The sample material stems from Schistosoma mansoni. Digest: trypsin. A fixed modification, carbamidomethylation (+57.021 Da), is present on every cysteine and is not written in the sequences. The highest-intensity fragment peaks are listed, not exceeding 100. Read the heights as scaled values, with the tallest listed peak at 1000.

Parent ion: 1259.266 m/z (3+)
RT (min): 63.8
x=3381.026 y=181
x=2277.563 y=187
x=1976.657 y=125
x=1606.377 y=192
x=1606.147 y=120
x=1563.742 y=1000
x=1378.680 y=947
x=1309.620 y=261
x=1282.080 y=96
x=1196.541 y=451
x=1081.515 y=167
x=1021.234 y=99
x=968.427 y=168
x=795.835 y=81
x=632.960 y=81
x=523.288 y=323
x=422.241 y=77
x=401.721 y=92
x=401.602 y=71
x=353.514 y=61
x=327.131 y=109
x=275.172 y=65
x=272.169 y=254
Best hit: LSGEHSDELLDIQESISSNQNTPDLSDQTVTFQK
P(correct): 0.60
Precursor neutral mass: 3774.776 Da
Peaks accounted for: 275.172 y2, 422.241 y3, 523.288 y4, 968.427 b9, 1081.515 b10, 1196.541 b11, 1309.620 b12, 1378.680 y12